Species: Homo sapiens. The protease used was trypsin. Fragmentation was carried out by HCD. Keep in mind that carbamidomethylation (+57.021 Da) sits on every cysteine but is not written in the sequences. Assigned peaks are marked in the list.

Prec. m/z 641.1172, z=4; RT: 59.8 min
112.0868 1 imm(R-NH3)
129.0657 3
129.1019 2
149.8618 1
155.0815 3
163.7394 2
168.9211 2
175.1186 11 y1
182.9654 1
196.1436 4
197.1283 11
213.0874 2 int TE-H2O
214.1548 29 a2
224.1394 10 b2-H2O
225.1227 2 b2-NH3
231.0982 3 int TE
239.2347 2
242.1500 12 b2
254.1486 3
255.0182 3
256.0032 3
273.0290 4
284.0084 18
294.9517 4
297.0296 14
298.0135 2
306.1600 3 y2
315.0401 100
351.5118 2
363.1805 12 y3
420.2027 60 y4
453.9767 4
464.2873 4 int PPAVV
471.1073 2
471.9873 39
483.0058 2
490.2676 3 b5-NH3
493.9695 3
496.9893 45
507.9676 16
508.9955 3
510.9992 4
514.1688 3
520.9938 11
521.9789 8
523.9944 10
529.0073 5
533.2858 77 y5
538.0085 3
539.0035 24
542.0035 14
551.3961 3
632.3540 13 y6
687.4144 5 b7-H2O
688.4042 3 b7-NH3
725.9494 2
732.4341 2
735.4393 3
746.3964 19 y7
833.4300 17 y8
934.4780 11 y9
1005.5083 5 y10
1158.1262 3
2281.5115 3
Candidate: QIPPAVVKPLIVATEATSNVLGGMR
Certainty: strong
Also possible: -
Modifications: none; Calculated mass: 2560.4411 Da; From protein: Autophagy-related protein 2 homolog B (ATG2B, Q96BY7); Protein positions: 2034-2058; Taxon: Homo sapiens; Order not shown by the fragments: Q1-I2, P3-E15